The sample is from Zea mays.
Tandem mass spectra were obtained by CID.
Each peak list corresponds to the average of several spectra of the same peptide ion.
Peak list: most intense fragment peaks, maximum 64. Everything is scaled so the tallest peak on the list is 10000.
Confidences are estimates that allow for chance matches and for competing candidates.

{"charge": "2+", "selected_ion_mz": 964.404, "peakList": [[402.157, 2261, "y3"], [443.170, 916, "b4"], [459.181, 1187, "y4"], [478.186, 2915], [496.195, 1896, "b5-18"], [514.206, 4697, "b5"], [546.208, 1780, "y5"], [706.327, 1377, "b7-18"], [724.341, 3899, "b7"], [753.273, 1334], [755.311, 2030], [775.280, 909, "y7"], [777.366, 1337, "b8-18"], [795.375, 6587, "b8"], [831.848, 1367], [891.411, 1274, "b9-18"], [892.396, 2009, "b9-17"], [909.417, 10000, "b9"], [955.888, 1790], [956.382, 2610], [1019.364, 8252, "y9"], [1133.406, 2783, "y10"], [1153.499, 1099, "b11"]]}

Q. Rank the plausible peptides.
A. EPESAPLANPM[Oxidation]DNSGYGY [very strong]

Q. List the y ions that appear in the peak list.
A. y3, y4, y5, y7, y9 and y10.